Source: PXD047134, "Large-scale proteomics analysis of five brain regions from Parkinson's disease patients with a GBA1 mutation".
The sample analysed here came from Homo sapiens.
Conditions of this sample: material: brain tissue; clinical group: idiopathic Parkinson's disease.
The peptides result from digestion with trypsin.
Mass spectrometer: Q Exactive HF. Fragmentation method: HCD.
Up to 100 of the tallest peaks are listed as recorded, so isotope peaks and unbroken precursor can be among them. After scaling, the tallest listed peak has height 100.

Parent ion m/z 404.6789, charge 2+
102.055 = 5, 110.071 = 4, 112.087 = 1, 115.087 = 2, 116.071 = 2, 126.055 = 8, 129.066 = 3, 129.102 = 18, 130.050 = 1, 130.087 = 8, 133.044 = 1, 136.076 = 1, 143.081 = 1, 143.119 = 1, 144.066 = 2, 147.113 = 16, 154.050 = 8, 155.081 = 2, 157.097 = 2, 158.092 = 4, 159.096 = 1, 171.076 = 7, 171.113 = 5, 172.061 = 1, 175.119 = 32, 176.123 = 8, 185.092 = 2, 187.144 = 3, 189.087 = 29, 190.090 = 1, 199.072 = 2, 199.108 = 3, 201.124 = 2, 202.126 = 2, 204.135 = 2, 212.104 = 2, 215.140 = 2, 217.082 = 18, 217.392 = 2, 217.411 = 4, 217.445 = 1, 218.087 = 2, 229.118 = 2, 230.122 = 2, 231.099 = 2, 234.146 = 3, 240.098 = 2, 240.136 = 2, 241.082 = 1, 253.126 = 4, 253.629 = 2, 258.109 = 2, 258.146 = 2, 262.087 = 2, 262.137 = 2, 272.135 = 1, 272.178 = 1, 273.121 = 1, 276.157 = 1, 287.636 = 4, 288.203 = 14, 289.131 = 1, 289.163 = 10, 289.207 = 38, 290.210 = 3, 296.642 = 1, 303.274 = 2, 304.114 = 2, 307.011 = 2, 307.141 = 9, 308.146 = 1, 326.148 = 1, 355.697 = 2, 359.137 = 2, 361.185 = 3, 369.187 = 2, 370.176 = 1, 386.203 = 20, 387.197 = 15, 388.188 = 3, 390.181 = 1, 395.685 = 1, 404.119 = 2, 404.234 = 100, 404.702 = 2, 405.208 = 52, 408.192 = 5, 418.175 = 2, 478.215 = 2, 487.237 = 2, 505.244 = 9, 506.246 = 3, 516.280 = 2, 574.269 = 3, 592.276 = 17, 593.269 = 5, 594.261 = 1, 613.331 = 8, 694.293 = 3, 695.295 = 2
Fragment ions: 147.113: y1; 307.141: y2; 408.192: y3; 505.244: y4; 253.126: y4²⁺; 592.276: y5; 296.642: y5²⁺; 217.082: b2; 304.114: b3; 129.102: y1-H2O; 130.087: y1-NH3; 289.131: y2-H2O; 390.181: y3-H2O; 487.237: y4-H2O; 574.269: y5-H2O; 287.636: y5-H2O²⁺; 199.072: b2-H2O; 189.087: a2; 359.137: int. PTC(cam); 102.055: immonium E; 133.044: immonium C(cam); 190.090: a2+i; 253.629: y4²⁺+i; 308.146: y2+i; 506.246: y4+i
Candidates, best first: {"SESPTC(cam)K": 0.98}
Elemental formula: C31H53N9O14S
Error: -0.0 ppm
Explained intensity: 27%
Cleavages seen: 5 of 6
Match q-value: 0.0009
Protein: FXYD domain-containing ion transport regulator 7 (FXYD7, P58549)
Location: 58-64
Stretches of unproven order: S1-E2